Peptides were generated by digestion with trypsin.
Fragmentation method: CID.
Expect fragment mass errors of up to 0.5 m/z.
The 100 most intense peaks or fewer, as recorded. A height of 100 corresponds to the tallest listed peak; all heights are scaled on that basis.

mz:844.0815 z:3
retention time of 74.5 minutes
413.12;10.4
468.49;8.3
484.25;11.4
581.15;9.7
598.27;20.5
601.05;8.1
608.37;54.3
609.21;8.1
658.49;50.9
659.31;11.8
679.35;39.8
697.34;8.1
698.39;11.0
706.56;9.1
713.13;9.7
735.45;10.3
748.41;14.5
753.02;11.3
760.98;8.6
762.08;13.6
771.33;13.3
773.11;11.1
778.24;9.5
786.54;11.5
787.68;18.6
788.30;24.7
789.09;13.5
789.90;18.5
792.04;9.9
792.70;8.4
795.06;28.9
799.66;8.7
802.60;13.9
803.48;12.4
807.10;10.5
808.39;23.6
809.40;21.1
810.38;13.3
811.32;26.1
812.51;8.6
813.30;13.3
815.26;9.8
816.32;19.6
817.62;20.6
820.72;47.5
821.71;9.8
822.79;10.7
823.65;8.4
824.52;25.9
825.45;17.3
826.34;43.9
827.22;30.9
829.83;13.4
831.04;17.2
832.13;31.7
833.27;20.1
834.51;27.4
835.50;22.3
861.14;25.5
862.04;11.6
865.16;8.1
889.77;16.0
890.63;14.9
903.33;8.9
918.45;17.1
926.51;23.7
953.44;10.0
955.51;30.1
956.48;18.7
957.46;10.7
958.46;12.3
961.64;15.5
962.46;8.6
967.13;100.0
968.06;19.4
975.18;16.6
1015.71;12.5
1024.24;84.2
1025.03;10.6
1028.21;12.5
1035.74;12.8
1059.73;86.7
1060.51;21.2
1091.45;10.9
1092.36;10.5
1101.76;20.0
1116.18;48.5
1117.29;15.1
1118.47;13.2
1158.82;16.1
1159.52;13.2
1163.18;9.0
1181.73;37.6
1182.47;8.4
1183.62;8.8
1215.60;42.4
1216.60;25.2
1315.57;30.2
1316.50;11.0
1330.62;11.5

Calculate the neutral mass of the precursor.
First m/z − 1.00728, then × 3: 2529.223 Da.

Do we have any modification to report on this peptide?
No, there is none to report.

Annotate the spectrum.
* 608.37 = y5
* 679.35 = y6 +A
* 955.51 = y8 +IY
* 1215.60 = y10 +PY
* 1330.62 = y11 +D
* 861.14 = y14^2+ +FKD
* 918.45 = y15^2+ +D
* 967.13 = y16^2+ +P
* 1024.24 = y17^2+ +N
* 1059.73 = y18^2+ +A
* 1116.18 = y19^2+ +I
* 1181.73 = y20^2+ +M
* 820.72 = y21^3+ +P
* 413.12 = b4
* 484.25 = b5 +A
* 598.27 = b6 +N
* 601.05 = b11^2+
* 1315.57 = b12 +D
* 658.49 = b12^2+
* 926.51 = b16^2+
* 1035.74 = b18^2+ +AF
* 788.30 = b14^2+ or y20^3+
* 609.21 = y5 iso1
* 956.48 = y8 iso1
* 1216.60 = y10 iso1
* 1316.50 = b12 iso1

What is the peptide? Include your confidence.
1) APMIANPDFKDDPYIYAFNSLK [high, 99%]

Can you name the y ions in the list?
y5, y6, y8, y10, y11, y14, y15, y16, y17, y18, y19, y20 and y21.

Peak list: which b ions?
b4, b5, b6, b11, b12, b16 and b18.

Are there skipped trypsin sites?
1, located after K10.